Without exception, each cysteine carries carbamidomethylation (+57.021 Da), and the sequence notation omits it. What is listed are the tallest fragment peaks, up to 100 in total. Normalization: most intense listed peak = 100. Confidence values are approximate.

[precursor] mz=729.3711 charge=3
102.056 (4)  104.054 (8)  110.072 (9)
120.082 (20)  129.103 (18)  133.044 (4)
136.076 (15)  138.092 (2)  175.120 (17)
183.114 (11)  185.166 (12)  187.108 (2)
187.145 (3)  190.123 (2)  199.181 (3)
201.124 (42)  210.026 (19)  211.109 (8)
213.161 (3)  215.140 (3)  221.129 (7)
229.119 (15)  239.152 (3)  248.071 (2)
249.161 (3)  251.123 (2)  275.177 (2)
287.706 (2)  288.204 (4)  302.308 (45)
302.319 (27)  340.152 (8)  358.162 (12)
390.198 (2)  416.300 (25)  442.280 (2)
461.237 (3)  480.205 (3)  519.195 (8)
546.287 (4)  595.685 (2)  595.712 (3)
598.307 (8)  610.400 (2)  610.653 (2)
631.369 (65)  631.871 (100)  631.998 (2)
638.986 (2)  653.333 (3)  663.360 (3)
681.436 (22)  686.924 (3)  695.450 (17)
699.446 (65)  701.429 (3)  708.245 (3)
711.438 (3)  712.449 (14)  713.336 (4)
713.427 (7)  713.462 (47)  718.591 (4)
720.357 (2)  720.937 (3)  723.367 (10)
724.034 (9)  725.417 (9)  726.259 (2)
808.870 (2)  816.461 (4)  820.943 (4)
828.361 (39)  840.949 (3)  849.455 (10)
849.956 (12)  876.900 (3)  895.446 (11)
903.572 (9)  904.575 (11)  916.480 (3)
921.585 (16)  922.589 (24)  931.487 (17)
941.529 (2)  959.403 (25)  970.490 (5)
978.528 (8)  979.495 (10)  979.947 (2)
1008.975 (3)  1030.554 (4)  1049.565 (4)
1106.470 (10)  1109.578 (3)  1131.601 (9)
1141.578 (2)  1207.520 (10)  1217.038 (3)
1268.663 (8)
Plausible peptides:
1. EVEMGPFKHTVDDGLDIRK	0.99
Modified residues: none | Molecular formula: C95H152N26O31S | Calculated monoisotopic mass: 2185.0838 Da | Precursor mass error: +3.5 ppm | Bond coverage: 11 of 18 | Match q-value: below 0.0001 | Protein: Cullin-associated NEDD8-dissociated protein 1 (CAND1, A7MBJ5) | Position in protein: 1065-1083 | Species: Bos taurus | Observed mass: 2185.091 Da | Order taken from the database: E1-V2, P6-K8, G14-D16, I17-K19
Identified fragments:
201.12: a2
416.30: y3
120.08: imm. F
129.10: y1-H2O
931.49: y8
229.12: b2
358.16: b3
849.96: y15 2+ 13C
723.37: precursor-H2O 3+
979.50: y17 2+
849.46: y15 2+
1131.60: y10
110.07: imm. H
1268.66: y11
340.15: b3-H2O
104.05: imm. M
211.11: b2-H2O
970.49: y17-H2O 2+
820.94: y14 2+
102.06: a1
816.46: y7
1030.55: y9
876.90: b16-H2O 2+
701.43: y6
653.33: y17 3+
840.95: y15-NH3 2+

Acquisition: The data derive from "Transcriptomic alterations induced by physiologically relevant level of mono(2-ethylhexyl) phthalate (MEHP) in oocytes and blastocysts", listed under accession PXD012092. The sample was obtained from Bos taurus. The sample: material: in vitro matured oocytes (pool of 200). Protein cleavage by trypsin. Measurements were performed with Q Exactive as the instrument.